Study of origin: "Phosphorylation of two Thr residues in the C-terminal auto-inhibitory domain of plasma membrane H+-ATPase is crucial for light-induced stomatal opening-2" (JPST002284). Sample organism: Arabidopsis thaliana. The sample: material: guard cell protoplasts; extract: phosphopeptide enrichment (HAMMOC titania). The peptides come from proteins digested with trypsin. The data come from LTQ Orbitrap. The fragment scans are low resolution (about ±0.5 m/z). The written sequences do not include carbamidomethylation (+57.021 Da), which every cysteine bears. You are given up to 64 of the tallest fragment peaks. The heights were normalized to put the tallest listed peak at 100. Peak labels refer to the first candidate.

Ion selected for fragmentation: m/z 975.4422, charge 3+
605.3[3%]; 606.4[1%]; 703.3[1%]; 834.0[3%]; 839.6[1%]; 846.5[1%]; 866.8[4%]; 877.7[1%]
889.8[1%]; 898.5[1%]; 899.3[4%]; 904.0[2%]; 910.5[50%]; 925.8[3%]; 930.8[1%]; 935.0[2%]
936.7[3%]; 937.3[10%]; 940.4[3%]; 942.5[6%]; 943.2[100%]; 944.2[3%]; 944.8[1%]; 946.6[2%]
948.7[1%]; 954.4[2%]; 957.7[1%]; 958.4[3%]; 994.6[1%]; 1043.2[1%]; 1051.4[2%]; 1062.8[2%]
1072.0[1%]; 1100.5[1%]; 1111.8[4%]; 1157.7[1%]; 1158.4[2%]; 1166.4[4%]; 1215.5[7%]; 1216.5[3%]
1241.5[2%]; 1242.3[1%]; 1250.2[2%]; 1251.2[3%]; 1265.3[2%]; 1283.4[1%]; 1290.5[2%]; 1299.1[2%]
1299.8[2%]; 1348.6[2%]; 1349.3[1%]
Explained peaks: 605.3 = y5-H3PO4, 606.4 = y5-H3PO4 iso1, 899.3 = y22+++, 943.2 = precursor-H3PO4+++, 1166.4 = y20-H3PO4++
Likeliest peptide: TQS[+79.9663]VNDDEEALKWAAIEKLPTYS[+79.9663]R
Posterior probability: 55%
Other contenders: TQS[+79.9663]VNDDEEALKWAAIEKLPT[+79.9663]YSR (20%); T[+79.9663]QSVNDDEEALKWAAIEKLPTYS[+79.9663]R (10%)
Positional isomers that this scan does not fully resolve.
Precursor neutral mass: 2923.305 Da